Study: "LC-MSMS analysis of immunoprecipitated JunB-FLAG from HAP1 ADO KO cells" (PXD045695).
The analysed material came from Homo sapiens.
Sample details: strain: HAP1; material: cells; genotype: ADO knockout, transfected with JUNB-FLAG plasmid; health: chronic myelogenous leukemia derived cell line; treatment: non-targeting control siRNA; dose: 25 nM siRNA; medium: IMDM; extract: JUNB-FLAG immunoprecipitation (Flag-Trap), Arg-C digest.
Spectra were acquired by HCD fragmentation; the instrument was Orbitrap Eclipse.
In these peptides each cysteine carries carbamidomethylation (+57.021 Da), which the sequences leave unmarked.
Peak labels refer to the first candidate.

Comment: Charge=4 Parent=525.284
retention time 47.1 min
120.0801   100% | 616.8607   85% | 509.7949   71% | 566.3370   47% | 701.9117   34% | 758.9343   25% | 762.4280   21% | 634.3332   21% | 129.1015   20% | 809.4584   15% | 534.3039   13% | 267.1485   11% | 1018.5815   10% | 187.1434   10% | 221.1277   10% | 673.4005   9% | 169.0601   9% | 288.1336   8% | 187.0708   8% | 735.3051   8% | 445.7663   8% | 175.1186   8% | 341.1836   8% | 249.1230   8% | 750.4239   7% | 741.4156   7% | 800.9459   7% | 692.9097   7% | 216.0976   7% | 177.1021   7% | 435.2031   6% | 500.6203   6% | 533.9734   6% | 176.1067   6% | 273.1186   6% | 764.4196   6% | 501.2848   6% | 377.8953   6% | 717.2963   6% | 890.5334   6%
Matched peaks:
Imm-F: 120.0801
b2-H2O: 169.0601
y1: 175.1186
b2: 187.0708
TN internal: 216.0976
FT-CO internal: 221.1277
FT internal: 249.1230
TNG internal: 273.1186
y10+++: 377.8953
y7++: 445.7663
y9-NH3++: 501.2848
y9++: 509.7949
y10++: 566.3370
y11++: 616.8607
y5: 634.3332
y12++: 673.4005
y13-H2O++: 692.9097
y13++: 701.9117
b7-H2O: 735.3051
y14-NH3++: 750.4239
y14++: 758.9343
y6: 762.4280
y15-NH3++: 800.9459
y15++: 809.4584
y9: 1018.5815
Candidate: EGFFTNGLTLGAKKCSVIR [99%]
Modified residues: only the fixed ones
Molecular formula: C93H152N26O27S
Explained intensity: 81%
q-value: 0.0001
Source protein: Profilin-2 (PFN2, P35080)
Species: Homo sapiens
Neutral mass: 2097.107 Da
Stretches of unproven order: E1-G2, G11-A12, C15-I18